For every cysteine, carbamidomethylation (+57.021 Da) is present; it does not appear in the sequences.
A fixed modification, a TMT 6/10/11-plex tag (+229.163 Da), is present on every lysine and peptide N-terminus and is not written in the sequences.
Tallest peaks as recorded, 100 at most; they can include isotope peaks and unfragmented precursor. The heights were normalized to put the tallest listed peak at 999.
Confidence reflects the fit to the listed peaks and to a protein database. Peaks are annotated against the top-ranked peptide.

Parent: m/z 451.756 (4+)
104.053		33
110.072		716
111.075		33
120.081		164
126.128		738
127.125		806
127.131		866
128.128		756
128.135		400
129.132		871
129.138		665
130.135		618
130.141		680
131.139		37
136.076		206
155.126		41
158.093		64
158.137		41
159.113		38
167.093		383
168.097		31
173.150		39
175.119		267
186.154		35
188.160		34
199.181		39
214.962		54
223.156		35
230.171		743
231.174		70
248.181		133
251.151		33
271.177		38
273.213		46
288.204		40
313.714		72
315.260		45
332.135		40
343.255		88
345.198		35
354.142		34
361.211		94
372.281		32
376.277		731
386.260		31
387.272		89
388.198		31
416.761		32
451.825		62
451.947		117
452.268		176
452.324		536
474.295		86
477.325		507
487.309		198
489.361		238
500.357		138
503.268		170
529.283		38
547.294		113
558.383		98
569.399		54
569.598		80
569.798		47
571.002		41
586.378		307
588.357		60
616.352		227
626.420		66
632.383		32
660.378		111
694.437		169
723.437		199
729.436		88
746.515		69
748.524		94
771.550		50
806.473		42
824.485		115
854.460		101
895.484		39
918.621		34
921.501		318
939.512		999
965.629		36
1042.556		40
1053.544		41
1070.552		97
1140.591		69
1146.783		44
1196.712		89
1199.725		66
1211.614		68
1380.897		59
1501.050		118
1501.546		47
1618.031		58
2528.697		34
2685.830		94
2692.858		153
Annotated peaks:
376.277  y1
477.325  y2
487.309  b3
586.378  b4
723.437  b5
824.485  b6
939.512  b7
1070.552  b8
558.383  y3-H2O
806.473  b6-H2O
921.501  b7-H2O
372.281  a2
1042.556  a8
354.142  HTD internal
104.053  Imm-M
110.072  Imm-H
230.171  intact tag
126.128  tag reporter
127.125  tag reporter
127.131  tag reporter
128.128  tag reporter
128.135  tag reporter
129.132  tag reporter
129.138  tag reporter
130.135  tag reporter
130.141  tag reporter
131.139  tag reporter
111.075  Imm-H 13C
231.174  intact tag 13C
Proposed sequence: GLSVHTDMASVTK (0.98)
Mods: only the fixed ones; Monoisotopic mass: 1802.9966 Da; Backbone bonds with an ion: 8 of 12; Protein's organism: Homo sapiens; Observed mass: 1802.995 Da; Residues the ladder does not order: G1-S3, A9-V11

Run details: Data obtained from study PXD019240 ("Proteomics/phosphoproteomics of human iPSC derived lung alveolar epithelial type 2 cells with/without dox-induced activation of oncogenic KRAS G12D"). Species sampled: Homo sapiens. Conditions of this sample: strain: iPSC line with NKX2-1 GFP and SFTPC tdTomato reporters; material: iPSC-derived alveolar epithelial type 2 cells; genotype: doxycycline-inducible KRAS G12D in AAVS1; extract: whole proteome; tmt mix: doxycycline vs vehicle. Peptides were generated by digestion with trypsin. Measured on Q Exactive HF-X. Peaks come from MaxQuant's processed lists, in which most multiply charged fragments are given as 1+.